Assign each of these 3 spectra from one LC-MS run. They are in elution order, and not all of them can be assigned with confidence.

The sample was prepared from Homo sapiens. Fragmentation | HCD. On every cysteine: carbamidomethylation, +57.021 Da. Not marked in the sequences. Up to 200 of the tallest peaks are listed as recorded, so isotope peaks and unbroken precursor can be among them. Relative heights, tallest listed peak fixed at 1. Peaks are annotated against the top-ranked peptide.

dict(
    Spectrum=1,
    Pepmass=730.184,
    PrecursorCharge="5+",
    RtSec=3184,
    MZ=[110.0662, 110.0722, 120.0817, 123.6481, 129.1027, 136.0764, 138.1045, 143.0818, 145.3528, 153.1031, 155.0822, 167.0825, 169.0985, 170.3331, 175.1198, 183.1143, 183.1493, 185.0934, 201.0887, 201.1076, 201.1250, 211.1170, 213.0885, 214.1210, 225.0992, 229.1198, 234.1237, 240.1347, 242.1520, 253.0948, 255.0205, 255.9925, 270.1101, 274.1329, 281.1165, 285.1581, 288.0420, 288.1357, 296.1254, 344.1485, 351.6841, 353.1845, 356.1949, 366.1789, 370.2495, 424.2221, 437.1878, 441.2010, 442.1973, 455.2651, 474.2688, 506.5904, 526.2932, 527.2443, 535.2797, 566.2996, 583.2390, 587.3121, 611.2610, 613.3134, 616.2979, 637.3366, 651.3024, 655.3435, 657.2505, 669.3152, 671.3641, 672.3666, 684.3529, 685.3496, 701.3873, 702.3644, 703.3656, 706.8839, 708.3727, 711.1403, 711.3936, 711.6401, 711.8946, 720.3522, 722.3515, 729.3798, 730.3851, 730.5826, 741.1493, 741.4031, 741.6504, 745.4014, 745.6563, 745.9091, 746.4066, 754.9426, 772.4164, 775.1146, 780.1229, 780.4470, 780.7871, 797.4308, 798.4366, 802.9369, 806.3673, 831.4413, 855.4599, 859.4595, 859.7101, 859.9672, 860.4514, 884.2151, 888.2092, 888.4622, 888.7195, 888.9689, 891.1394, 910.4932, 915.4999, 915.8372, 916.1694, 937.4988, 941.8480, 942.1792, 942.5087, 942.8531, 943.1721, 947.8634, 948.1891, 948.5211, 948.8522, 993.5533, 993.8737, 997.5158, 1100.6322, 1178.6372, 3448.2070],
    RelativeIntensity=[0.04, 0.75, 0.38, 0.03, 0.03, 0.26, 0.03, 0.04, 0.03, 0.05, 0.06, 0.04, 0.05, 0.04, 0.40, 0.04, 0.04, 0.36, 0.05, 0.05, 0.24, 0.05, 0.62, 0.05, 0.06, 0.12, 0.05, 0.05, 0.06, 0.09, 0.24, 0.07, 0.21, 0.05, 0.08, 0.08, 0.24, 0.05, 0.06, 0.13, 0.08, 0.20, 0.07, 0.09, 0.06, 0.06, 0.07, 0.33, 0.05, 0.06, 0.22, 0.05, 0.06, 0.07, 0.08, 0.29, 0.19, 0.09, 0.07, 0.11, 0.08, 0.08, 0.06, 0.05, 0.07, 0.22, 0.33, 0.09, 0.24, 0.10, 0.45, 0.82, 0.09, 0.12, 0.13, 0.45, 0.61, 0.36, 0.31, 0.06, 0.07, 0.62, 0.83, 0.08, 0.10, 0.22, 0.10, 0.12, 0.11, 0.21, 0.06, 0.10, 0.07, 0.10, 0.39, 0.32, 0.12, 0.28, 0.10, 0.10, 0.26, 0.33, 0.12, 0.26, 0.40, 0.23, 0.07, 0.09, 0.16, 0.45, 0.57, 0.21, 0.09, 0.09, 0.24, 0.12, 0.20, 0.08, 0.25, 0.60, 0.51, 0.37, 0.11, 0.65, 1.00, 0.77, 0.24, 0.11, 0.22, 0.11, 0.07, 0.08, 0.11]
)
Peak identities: 110.0722: immonium H, 120.0817: immonium F, 136.0764: immonium Y, 175.1198: y1, 185.0934: a2, 213.0885: b2, 344.1485: int. DLD, 366.1789: int. LDH, 441.2010: b4, 613.3134: y4, 651.3024: b6-H2O, 669.3152: b6, 684.3529: y5, 780.1229: y18^3, 797.4308: y6, 798.4366: y6 13C, 806.3673: b7, 915.4999: y22^3, 915.8372: y22^3 13C, 916.1694: y22^3 13C2, 947.8634: y23^3, 993.5533: y24^3, 997.5158: y8
Sequence: PDLDLDHPGFSDQVYRQRRKLIAEIAFQYR (strong, 90%)
Calculated mass: 3645.8804 Da
Stretches of unproven order: P1-D2, L3-D4, L5-D6, G9-D12, Q13-I22, A23-E24, F27-Y29

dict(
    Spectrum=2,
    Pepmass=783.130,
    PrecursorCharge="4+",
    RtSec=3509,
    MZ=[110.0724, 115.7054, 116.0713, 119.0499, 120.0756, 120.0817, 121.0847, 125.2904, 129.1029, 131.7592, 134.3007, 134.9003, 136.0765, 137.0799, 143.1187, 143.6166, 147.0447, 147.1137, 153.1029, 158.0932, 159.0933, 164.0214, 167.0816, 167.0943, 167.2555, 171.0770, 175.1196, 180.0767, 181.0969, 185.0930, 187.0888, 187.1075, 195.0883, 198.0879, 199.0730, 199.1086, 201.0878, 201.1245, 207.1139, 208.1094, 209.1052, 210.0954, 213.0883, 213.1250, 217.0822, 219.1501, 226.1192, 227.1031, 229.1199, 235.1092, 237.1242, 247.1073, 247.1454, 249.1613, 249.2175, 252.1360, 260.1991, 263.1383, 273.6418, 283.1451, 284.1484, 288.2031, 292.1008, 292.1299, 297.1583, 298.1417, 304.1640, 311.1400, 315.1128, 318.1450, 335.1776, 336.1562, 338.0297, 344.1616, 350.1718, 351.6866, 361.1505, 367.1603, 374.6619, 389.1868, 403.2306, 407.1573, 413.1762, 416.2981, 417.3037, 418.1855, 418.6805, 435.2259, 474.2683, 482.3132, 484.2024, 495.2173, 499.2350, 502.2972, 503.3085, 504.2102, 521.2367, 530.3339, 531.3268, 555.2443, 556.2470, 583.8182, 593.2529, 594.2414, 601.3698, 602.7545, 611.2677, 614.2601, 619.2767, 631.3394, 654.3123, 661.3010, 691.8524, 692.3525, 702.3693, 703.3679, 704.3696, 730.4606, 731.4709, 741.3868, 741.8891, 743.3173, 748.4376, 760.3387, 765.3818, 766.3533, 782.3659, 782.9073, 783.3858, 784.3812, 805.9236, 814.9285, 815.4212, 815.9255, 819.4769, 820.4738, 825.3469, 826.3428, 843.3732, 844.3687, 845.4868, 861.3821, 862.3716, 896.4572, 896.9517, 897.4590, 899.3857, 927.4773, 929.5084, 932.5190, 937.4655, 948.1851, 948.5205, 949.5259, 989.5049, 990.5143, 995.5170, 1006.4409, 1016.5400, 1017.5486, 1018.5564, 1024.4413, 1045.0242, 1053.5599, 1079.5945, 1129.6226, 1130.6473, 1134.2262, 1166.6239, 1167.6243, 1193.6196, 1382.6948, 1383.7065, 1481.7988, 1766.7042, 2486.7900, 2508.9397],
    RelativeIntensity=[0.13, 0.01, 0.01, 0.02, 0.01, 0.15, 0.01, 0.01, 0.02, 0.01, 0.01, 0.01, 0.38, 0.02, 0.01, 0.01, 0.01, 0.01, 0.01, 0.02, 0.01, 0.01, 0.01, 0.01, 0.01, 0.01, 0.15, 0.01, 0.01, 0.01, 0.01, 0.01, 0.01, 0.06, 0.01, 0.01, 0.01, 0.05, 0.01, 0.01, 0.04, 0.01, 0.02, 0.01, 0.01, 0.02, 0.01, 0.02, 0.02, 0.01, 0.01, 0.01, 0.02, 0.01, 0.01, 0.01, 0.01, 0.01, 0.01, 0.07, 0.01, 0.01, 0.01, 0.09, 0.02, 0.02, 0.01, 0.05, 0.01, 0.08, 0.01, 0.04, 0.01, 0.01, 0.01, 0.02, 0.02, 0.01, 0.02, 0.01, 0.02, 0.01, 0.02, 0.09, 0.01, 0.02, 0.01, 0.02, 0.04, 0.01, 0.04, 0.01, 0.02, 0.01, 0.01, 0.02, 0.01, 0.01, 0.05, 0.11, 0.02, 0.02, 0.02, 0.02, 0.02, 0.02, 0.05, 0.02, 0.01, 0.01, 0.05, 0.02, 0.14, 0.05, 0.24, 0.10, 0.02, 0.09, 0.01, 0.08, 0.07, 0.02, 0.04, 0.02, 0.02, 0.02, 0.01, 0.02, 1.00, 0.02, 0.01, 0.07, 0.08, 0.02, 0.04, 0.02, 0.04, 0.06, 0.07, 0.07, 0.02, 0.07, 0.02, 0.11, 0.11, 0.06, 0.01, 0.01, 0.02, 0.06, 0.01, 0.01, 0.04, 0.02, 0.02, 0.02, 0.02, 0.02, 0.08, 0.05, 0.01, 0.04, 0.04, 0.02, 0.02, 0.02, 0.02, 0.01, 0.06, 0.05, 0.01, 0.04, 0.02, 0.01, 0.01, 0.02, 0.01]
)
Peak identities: 120.0817: immonium F, 121.0847: immonium F 13C, 136.0765: immonium Y, 137.0799: immonium Y 13C, 158.0932: y1-NH3, 175.1196: y1, 187.1075: int. SV, 199.0730: int. SE-H2O, 207.1139: int. SF-CO, 208.1094: b2-H2O, 217.0822: int. SE, 219.1501: int. FV-CO, 226.1192: b2, 235.1092: int. SF, 247.1454: int. FV, 263.1383: int. VY, 283.1451: int. YF-CO, 284.1484: int. YF-CO 13C, 288.2031: y2, 292.1299: int. YQ, 311.1400: int. YF, 350.1718: int. SVY, 389.1868: b3, 407.1573: int. YQD, 416.2981: y3, 417.3037: y3 13C, 499.2350: b4-H2O, 504.2102: int. PYQD, 521.2367: int. QTYQ, 531.3268: y4, 583.8182: y10^2, 614.2601: b5-H2O, 691.8524: y12^2, 692.3525: y12^2 13C, 730.4606: y6, 741.3868: y13^2, 741.8891: y13^2 13C, 760.3387: b6, 805.9236: y14-H2O^2, 814.9285: y14^2, 843.3732: b7-H2O, 845.4868: y7, 861.3821: b7, 896.4572: y15^2, 896.9517: y15^2 13C, 897.4590: y15^2 13C2, 932.5190: y8, 937.4655: y16-NH3^2, 989.5049: y17^2, 1006.4409: b8-H2O, 1024.4413: b8, 1045.0242: y18-NH3^2, 1079.5945: y9, 1166.6239: y10, 1167.6243: y10 13C, 1382.6948: y12, 1383.7065: y12 13C
Sequence: QPYQDQTYQSVYFVSESFSDAKDKLR (very strong, 99%)
Calculated mass: 3128.4727 Da
Stretches of unproven order: Q1-P2, Q4-Q6, S10-V11, S15-E16, A21-K22

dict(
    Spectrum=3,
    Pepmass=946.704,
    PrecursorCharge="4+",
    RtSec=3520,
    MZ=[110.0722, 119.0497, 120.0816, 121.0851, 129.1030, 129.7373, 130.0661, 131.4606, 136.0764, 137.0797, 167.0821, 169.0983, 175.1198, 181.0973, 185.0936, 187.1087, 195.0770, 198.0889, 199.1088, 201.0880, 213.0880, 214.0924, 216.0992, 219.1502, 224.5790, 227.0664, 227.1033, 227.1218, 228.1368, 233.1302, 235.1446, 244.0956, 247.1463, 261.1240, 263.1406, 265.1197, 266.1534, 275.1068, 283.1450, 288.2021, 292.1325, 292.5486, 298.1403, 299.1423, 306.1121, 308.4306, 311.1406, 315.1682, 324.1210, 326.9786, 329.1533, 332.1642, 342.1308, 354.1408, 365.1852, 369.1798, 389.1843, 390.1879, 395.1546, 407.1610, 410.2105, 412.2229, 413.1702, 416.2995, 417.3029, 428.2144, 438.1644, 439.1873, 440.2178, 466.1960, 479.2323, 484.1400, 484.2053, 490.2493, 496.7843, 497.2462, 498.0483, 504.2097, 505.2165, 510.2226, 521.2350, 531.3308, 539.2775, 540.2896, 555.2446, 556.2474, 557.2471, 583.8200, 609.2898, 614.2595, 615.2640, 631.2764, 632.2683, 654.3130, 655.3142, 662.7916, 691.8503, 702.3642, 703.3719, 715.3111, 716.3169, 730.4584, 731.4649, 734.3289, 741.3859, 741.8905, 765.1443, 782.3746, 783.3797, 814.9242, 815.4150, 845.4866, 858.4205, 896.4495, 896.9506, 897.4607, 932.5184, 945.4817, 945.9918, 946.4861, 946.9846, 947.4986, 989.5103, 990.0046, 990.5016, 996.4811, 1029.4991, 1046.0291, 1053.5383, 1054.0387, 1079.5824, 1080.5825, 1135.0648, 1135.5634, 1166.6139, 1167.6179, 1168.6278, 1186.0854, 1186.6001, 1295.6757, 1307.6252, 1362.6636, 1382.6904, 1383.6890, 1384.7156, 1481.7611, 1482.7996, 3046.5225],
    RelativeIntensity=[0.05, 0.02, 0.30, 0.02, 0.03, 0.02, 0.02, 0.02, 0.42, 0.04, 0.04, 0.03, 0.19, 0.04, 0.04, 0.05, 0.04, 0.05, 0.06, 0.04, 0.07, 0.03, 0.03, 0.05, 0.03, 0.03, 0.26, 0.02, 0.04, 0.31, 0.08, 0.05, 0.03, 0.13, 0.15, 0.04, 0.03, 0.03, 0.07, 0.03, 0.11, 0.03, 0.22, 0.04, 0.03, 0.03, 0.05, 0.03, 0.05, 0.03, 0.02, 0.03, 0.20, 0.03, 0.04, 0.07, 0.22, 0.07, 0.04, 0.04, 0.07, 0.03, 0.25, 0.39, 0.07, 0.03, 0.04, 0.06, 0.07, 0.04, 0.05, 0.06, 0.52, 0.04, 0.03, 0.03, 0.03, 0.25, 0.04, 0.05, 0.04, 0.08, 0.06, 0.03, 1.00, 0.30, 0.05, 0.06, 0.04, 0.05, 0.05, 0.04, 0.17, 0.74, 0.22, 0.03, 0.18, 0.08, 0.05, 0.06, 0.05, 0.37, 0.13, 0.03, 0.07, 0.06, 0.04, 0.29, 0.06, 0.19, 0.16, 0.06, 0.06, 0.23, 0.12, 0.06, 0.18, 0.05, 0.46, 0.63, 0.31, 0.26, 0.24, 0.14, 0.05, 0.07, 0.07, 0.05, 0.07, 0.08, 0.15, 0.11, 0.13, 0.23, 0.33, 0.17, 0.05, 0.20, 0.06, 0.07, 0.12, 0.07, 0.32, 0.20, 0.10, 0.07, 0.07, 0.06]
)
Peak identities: 120.0816: immonium F, 121.0851: immonium F 13C, 136.0764: immonium Y, 137.0797: immonium Y 13C, 169.0983: int. SV-H2O, 175.1198: y1, 185.0936: a2, 187.1087: int. SV, 195.0770: b2-H2O, 198.0889: int. QS-H2O, 199.1088: int. PE-CO, 201.0880: int. EA, 213.0880: b2, 214.0924: b2 13C, 216.0992: int. QS, 219.1502: int. FV-CO, 227.1033: int. PE, 228.1368: int. VQ, 233.1302: int. PY-CO, 235.1446: int. VY-CO, 244.0956: int. QD, 247.1463: int. FV, 261.1240: int. PY, 263.1406: int. VY, 265.1197: int. TY, 283.1450: int. YF-CO, 288.2021: y2, 292.1325: int. YQ, 298.1403: int. PEA, 299.1423: int. PEA 13C, 311.1406: int. YF, 315.1682: int. QSV, 324.1210: b3-H2O, 342.1308: b3, 369.1798: int. PEAA, 389.1843: int. QPY, 390.1879: int. QPY 13C, 395.1546: b4-H2O, 407.1610: int. YQD, 410.2105: int. VYF, 413.1702: b4, 416.2995: y3, 417.3029: y3 13C, 440.2178: int. PEAAA, 466.1960: b5-H2O, 484.2053: b5, 504.2097: int. PYQD, 505.2165: int. PYQD 13C, 531.3308: y4, 540.2896: y9^2, 555.2446: b6, 556.2474: b6 13C, 557.2471: b6 13C2, 583.8200: y10^2, 654.3130: b7, 655.3142: b7 13C, 691.8503: y12^2, 730.4584: y6, 731.4649: y6 13C, 741.3859: y13^2, 741.8905: y13^2 13C, 782.3746: b8, 783.3797: b8 13C, 814.9242: y14^2, 845.4866: y7, 896.4495: y15^2, 896.9506: y15^2 13C, 932.5184: y8, 989.5103: y17^2, 990.0046: y17^2 13C, 990.5016: y17^2 13C2, 1053.5383: y18^2, 1054.0387: y18^2 13C, 1079.5824: y9, 1080.5825: y9 13C, 1135.0648: y19^2, 1135.5634: y19^2 13C, 1166.6139: y10, 1167.6179: y10 13C, 1168.6278: y10 13C2, 1295.6757: y11, 1307.6252: y22^2, 1362.6636: y23-H2O^2, 1382.6904: y12, 1383.6890: y12 13C, 1481.7611: y13
Sequence: DPEAAAVQPYQDQ[+0.9840]TYQSVYFVSESFSDAKDKLR (weak, 40%); or DPEAAAVQPYQDQTYQSVYFVSESFSDAKDKLR at M+1 (very weak, 30%); or DPEAAAVQPYQDQTYQ[+0.9840]SVYFVSESFSDAKDKLR (very weak, 25%)